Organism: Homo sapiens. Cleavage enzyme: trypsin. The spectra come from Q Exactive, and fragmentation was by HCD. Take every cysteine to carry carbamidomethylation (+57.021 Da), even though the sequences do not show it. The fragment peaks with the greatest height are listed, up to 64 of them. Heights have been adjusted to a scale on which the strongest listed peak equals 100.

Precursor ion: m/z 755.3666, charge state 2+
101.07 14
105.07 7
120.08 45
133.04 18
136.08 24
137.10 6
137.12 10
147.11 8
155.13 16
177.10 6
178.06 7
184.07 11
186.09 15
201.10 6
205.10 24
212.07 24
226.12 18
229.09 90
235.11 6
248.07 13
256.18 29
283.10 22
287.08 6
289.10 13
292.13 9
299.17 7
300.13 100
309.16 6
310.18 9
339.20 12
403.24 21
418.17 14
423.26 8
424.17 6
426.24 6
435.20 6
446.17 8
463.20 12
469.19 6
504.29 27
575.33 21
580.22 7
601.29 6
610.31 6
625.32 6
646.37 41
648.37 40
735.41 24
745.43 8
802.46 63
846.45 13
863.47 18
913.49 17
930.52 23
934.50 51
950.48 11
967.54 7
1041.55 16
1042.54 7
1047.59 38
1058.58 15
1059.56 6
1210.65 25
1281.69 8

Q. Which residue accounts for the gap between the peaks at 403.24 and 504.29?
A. A residue mass of 101.05, that of threonine (T), matches the observed gap of 101.05.

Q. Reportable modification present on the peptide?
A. Yes. On the peptide: a heavy SILAC label on K14.

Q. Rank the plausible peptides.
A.
  FGSCQQGVAATFTK(+8), probability 0.99

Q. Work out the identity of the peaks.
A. y8 at 802.46; F immonium at 120.08; y6 at 646.37; y2 at 256.18; y4 at 504.29; b2 at 205.10; y9 at 930.52; y5 at 575.33; y3 at 403.24; C(cam) immonium at 133.04; y9-NH3 at 913.49; y10-NH3 at 1041.55; y1 at 155.13; y10 at 1058.58; Q immonium at 101.07; y1-H2O at 137.12; b3 at 292.13; y7 at 745.43; int. GVAA at 299.17; b5 at 580.22; y11-NH3++ at 601.29; a2 at 177.10

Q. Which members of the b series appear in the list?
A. b2, b3 and b5.

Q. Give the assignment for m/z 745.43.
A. m/z 745.43 = y7; the last 7 residues (VAATFTK), charge 1+.

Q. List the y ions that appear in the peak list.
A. y1, y2, y3, y4, y5, y6, y7, y8, y9 and y10.